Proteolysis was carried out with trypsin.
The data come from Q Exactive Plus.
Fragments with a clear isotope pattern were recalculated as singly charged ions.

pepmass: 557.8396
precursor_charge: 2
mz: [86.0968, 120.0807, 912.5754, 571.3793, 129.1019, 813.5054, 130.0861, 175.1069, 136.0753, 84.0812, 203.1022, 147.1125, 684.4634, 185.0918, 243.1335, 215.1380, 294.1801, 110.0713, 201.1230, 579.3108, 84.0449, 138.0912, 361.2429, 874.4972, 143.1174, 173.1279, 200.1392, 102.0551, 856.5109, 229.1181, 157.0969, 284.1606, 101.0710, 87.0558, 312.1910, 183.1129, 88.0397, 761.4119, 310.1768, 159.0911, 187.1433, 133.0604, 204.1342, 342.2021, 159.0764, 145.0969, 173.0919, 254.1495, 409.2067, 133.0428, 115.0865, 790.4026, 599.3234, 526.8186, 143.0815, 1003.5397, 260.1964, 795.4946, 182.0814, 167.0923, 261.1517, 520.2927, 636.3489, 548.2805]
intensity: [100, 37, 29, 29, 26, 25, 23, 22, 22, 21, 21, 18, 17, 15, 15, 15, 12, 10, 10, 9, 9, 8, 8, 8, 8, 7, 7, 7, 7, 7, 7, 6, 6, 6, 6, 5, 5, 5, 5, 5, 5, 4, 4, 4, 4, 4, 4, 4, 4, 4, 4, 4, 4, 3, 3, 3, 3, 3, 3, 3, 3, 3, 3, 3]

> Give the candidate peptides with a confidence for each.
TTVELPITIK
How sure: 99%
Alternative assignments: none close

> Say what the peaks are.
84.04: immonium E-H2O
84.08: immonium K-NH3
86.10: immonium L/I
102.06: immonium E
129.10: y1-H2O
130.09: y1-NH3
147.11: y1
173.13: internal-TV-CO
175.11: a2
183.11: internal-TV-H2O
185.09: b2-H2O
187.14: internal-IT-CO
201.12: internal-TV
203.10: b2
215.14: internal-IT
229.12: internal-VE
243.13: internal-EL
260.20: y2
284.16: b3-H2O
294.18: internal-PIT-H2O
312.19: internal-PIT
342.20: internal-VEL
361.24: y3
571.38: y5
684.46: y6
795.49: y7-H2O
813.51: y7
912.58: y8

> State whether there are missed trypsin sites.
Missed cleavages: none.

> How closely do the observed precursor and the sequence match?
The calculated m/z is 557.8395, so the error is +0.1 ppm.

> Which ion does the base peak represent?
Assignment for m/z 86.0968: immonium L/I, i.e. the immonium ion of leucine or isoleucine.

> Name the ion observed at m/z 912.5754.
The peak at m/z 912.5754 is the ion y8, which here means the last 8 residues (VELPITIK), charge 1+.